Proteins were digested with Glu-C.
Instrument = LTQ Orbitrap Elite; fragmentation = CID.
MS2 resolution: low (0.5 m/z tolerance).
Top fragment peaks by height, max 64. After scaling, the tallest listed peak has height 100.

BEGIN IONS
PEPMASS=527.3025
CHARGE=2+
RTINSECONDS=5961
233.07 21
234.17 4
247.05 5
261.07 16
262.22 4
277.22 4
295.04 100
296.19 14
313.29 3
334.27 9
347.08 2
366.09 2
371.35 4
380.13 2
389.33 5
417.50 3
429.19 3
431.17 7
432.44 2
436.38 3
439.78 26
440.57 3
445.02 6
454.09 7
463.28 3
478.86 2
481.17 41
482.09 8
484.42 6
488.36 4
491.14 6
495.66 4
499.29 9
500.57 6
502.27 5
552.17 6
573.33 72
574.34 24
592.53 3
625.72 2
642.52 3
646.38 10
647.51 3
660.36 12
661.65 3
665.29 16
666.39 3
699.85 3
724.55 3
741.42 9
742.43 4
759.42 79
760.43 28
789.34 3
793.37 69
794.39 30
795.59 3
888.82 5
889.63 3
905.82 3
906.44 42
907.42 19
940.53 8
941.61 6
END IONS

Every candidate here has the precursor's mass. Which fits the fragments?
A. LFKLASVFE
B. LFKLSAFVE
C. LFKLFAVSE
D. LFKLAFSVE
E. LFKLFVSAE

Answer: A
The b and y ions that match come to 15 for A, 12 for B, 10 for C, 13 for D and 9 for E.

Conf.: confident
Peaks accounted for: 233.07 a2, 261.07 b2, 295.04 y2, 389.33 b3, 481.17 y4, 482.09 y4 isotope, 502.27 b4, 552.17 y5, 573.33 b5, 574.34 b5 isotope, 660.36 b6, 665.29 y6, 666.39 y6 isotope, 741.42 b7-18, 759.42 b7, 760.43 b7 isotope, 793.37 y7, 794.39 y7 isotope, 906.44 b8, 907.42 b8 isotope, 940.53 y8, 941.61 y8 isotope